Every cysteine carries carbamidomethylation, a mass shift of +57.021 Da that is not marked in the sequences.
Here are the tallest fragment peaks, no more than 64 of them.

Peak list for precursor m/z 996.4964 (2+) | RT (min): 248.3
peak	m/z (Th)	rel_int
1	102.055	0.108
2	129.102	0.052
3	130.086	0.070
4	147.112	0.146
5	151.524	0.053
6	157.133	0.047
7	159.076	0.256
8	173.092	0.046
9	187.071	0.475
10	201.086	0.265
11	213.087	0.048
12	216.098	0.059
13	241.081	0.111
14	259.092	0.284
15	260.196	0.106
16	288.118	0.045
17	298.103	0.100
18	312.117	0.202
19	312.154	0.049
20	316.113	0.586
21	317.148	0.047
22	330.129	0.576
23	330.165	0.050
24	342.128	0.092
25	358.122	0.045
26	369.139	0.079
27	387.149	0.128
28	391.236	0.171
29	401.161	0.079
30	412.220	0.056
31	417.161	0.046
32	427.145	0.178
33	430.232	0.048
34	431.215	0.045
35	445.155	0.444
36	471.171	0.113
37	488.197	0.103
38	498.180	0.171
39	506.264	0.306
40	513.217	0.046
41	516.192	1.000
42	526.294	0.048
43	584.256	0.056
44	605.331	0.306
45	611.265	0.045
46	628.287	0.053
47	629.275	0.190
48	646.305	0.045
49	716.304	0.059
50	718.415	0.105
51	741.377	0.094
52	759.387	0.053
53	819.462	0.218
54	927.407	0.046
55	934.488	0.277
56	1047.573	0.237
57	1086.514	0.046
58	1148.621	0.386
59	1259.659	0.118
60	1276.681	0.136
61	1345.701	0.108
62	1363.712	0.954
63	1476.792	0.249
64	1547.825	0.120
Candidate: DAEEAISQTIDTIVDMIK [0.99]
PTMs: none
Formula: C84H142N20O33S
Calculated mass: 1990.9769 Da
Protein match: Collagen alpha-1(VI) chain (COL6A1, P12109)
Taxon: Homo sapiens
Measured neutral mass: 1990.978 Da
Annotation: 516.192 b5; 1363.712 y12; 316.113 b3; 330.129 int AEE; 187.071 b2; 445.155 b4; 1148.621 y10; 506.264 y4; 605.331 y5; 259.092 int EE; 934.488 y8; 201.086 int AE; 159.076 a2; 1476.792 y13; 1047.573 y9; 819.462 y7; 312.117 int AEE-H2O; 629.275 b6; 427.145 b4-H2O; 391.236 y3; 498.180 b5-H2O; 147.112 y1; 1276.681 y11; 1547.825 y14; 1259.659 y11-NH3; 241.081 int EE-H2O; 1345.701 y12-H2O; 102.055 imm E; 260.196 y2; 718.415 y6; 488.197 a5; 298.103 b3-H2O; 130.086 y1-NH3; 716.304 b7; 216.098 int SQ; 129.102 y1-H2O; 330.165 int TID; 312.154 int TID-H2O; 173.092 int AE-CO; 927.407 b9-H2O; 417.161 a4; 288.118 a3; 611.265 b6-H2O; 431.215 int TIDT

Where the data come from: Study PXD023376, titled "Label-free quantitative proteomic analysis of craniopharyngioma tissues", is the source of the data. The sample under study is from Homo sapiens. The sample: material: tumor tissue; clinical group: adamantinomatous craniopharyngioma. Enzyme used for proteolysis: trypsin. Fragmentation was carried out by HCD, with Q Exactive Plus as the instrument.